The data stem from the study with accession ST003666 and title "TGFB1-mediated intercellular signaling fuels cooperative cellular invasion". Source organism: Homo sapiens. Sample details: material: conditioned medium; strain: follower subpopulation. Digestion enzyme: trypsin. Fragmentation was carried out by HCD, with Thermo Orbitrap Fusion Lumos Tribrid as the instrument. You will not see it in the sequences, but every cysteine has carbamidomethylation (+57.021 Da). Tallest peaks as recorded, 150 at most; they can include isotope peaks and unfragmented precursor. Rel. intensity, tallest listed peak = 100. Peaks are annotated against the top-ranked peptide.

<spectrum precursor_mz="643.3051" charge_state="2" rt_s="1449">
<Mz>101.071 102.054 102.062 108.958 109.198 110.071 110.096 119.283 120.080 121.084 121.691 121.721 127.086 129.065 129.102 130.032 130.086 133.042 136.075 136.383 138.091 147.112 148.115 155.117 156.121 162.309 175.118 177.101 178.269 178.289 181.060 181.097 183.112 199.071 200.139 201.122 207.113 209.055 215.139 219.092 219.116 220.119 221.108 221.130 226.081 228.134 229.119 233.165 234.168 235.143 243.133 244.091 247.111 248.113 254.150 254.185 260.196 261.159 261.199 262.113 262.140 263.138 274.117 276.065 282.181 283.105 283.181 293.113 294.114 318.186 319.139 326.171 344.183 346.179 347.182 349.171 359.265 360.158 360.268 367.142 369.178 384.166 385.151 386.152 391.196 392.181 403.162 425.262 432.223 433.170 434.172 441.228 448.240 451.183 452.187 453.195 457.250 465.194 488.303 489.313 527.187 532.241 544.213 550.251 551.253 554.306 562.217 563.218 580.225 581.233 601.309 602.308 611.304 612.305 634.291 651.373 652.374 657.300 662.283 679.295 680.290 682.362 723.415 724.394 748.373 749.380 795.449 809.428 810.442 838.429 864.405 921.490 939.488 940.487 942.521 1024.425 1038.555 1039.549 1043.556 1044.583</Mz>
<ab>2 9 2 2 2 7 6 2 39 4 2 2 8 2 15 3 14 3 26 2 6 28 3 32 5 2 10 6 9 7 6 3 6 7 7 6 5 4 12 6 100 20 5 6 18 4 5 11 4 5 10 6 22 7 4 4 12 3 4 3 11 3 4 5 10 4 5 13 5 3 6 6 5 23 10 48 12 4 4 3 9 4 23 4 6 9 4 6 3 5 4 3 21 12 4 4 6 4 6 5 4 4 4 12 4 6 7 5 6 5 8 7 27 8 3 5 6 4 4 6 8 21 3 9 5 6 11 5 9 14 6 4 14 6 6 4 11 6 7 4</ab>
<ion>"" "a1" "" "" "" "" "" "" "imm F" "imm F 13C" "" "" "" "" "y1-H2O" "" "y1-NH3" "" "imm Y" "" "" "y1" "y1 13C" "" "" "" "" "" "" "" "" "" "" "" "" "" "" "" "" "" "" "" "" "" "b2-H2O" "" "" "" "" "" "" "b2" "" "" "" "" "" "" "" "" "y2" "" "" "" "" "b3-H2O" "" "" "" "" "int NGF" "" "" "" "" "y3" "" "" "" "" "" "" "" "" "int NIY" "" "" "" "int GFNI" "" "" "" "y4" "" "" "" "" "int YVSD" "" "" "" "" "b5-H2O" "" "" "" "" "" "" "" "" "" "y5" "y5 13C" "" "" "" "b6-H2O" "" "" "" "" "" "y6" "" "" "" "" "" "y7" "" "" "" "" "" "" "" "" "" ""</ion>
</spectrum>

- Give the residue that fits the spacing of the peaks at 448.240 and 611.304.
  Delta = 163.064; match: tyrosine (Y) (residue mass 163.063).

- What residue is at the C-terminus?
  Lysine, i.e. K.

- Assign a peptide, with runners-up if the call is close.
  ENGFNIYVSDK (99%)